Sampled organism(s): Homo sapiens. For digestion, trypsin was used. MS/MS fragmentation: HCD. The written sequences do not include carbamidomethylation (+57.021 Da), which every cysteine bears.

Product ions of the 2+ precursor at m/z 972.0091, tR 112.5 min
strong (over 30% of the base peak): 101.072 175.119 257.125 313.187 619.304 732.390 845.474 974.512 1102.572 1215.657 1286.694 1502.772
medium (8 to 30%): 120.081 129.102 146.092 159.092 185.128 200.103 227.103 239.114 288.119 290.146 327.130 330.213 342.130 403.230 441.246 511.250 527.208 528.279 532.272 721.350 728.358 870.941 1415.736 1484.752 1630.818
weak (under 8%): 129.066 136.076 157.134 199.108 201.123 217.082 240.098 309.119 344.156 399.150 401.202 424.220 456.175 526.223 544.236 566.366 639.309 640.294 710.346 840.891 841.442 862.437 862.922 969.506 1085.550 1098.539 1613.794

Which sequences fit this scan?
LAQQSQ(+0.98)ALQELISELDR [secure]

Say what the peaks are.
101.072 is imm Q | 157.134 is a2 | 175.119 is y1 | 185.128 is b2 | 200.103 is int(AQ) | 201.123 is int(IS) | 217.082 is int(SQ(+0.98)) | 257.125 is int(QQ) | 288.119 is int(SQ(+0.98)A) | 290.146 is y2 | 313.187 is b3 | 344.156 is int(QQS) | 401.202 is int(SQ(+0.98)AL) | 403.230 is y3 | 424.220 is b4-NH3 | 441.246 is b4 | 511.250 is b5-NH3 | 528.279 is b5 | 532.272 is y4 | 619.304 is y5 | 639.309 is b6-H2O | 640.294 is b6-NH3 | 710.346 is b7-H2O | 728.358 is b7 | 732.390 is y6 | 841.442 is b8 | 845.474 is y7 | 870.941 is y15-H2O++ | 969.506 is b9 | 974.512 is y8 | 1085.550 is y9-NH3 | 1098.539 is b10 | 1102.572 is y9 | 1215.657 is y10 | 1286.694 is y11 | 1415.736 is y12 | 1484.752 is y13-H2O | 1502.772 is y13 | 1613.794 is y14-NH3 | 1630.818 is y14

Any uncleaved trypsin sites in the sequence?
No missed sites.

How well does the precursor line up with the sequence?
The expected m/z is 972.0076, making the error +1.5 ppm.

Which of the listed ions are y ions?
y1, y2, y3, y4, y5, y6, y7, y8, y9, y10, y11, y12, y13 and y14.